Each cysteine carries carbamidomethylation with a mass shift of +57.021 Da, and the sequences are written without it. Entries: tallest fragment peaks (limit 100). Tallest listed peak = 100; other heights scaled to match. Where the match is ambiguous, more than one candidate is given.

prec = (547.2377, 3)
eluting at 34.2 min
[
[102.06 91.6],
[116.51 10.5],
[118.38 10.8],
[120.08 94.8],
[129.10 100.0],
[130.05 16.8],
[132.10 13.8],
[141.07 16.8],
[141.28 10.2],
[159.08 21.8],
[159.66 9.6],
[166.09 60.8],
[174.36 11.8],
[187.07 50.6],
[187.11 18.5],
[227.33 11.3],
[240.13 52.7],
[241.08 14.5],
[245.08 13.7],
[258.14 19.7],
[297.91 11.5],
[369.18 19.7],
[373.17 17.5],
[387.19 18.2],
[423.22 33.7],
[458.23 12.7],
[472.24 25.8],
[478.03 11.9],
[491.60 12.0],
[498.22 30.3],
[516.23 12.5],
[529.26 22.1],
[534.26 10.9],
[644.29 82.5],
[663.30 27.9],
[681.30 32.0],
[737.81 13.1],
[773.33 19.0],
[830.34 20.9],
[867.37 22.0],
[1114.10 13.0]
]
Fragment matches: 102.06 (E immonium), 120.08 (F immonium), 159.08 (internal EG-CO), 166.09 (y1), 187.07 (internal EG), 240.13 (b2-H2O), 245.08 (internal ED), 258.14 (b2), 369.18 (internal EEK-H2O), 373.17 (b3), 387.19 (internal EEK), 423.22 (y3), 472.24 (b4), 516.23 (internal EEEK), 529.26 (b5), 534.26 (y4-H2O), 644.29 (b6), 663.30 (y5-H2O), 681.30 (y5), 737.81 (b13^2), 773.33 (b7), 830.34 (b8), 867.37 (y7)
Candidate: KEDVGDEGEEEKEF [0.99]
Formula: C68H102N16O31
Theoretical neutral mass: 1638.6897 Da
Mass error: +1.0 ppm
Explained intensity: 70%
Backbone bonds with an ion: 10 of 13
Source protein: Cytoplasmic dynein 1 heavy chain 1 (DYNC1H1, Q14204)

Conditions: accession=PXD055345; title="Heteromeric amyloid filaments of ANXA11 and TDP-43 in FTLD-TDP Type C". Taxon: Homo sapiens. Recorded for this sample: material: prefrontal cortex, sarkosyl-insoluble filament extract; clinical group: FTLD-TDP type C; extract: sarkosyl-insoluble, chymotrypsin digest; fraction: 5. Enzyme: chymotrypsin. Acquired on Q Exactive Plus with HCD.